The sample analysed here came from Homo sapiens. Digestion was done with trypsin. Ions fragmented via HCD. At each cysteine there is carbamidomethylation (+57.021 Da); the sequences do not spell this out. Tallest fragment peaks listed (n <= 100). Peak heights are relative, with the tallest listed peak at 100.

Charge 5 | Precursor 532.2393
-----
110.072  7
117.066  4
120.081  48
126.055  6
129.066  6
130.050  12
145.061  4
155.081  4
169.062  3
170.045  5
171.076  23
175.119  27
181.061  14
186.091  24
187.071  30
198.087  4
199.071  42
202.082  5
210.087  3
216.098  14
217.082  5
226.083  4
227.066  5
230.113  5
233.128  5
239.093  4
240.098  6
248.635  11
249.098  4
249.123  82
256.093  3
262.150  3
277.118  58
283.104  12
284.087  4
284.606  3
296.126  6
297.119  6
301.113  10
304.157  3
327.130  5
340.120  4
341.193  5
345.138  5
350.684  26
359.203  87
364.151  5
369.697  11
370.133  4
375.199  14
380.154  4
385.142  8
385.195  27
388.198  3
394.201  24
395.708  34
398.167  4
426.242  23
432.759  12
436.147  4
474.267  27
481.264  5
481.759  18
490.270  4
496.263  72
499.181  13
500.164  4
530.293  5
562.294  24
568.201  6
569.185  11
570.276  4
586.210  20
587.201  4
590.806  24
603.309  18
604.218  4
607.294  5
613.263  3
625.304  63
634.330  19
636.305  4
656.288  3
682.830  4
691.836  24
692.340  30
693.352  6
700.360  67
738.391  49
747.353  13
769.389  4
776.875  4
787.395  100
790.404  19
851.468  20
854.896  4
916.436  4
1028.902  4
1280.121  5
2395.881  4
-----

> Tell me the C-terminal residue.
Arginine [R].

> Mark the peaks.
- 110.072: imm(H)
- 117.066: internal SG-CO
- 145.061: internal SG
- 169.062: internal GE-H2O
- 175.119: y1
- 187.071: internal GE
- 198.087: internal NT-H2O
- 199.071: b2-H2O
- 202.082: internal NS
- 216.098: internal NT
- 217.082: b2
- 230.113: internal TQ
- 248.635: y4++
- 256.093: b3-H2O
- 262.150: y2
- 283.104: internal GEN-H2O
- 301.113: internal GEN
- 327.130: internal SEQ-H2O
- 341.193: y3-H2O
- 345.138: internal SEQ
- 359.203: y3
- 369.697: y6++
- 375.199: y10+++
- 385.142: b4-H2O
- 394.201: y11+++
- 426.242: y7++
- 481.264: y8-H2O++
- 481.759: y8-NH3++
- 490.270: y8++
- 496.263: y4
- 499.181: b5-H2O
- 500.164: b5-NH3
- 562.294: y10++
- 586.210: b6-H2O
- 587.201: b6-NH3
- 590.806: y11++
- 604.218: b6
- 607.294: y5-H2O
- 625.304: y5
- 634.330: y12++
- 682.830: y13-H2O++
- 691.836: y13++
- 692.340: y13++ 13C
- 738.391: y6
- 747.353: y14-NH3++
- 851.468: y7
- 854.896: y16-NH3++

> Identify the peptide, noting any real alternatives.
ESGENSEQANTQDSGGSQLLEHPSR
Estimated confidence: 0.99
Also possible: none close

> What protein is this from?
Dentin matrix acidic phosphoprotein 1 (DMP1, Q13316), residues 241 to 265.

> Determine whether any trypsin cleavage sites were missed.
Missed sites: 0.